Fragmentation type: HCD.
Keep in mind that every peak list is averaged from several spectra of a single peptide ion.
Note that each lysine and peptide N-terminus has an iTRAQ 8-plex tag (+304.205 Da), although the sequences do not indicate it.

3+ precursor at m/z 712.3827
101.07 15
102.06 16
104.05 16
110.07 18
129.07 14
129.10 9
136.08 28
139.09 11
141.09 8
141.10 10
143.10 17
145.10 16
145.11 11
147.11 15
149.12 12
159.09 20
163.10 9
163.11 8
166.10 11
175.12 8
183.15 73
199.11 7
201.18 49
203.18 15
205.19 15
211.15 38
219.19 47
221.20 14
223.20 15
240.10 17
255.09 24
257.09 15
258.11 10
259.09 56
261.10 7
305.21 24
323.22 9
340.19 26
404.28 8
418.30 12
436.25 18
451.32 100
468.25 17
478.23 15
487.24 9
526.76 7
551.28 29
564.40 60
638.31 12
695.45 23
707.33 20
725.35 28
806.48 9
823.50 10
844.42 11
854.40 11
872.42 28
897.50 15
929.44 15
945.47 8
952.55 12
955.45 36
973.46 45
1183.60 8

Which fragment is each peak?
Imm-Q (101.07); Imm-E (102.06); Imm-M (104.05); whole tag (305.21); int. PIE (340.19); b1 (436.25); y1 (451.32); int. PIEQ (468.25); b2 (551.28); y2 (564.40); b3 (638.31); y3 (695.45); b4-18 (707.33); b4 (725.35); y4-17 (806.48); y4 (823.50); a5 (844.42); b5-18 (854.40); b5 (872.42); a6 (945.47); y5 (952.55); b6-18 (955.45); b6 (973.46); b8 (1183.60)

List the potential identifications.
MDSSFTPIEQMLK
Probability: 0.99

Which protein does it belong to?
Transcriptional repressor MprA (mprA, P0ACR9), residues 1 to 13.

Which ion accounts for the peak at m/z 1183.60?
Identity of m/z 1183.60: b8 - the first 8 residues (MDSSFTPI), charge 1+.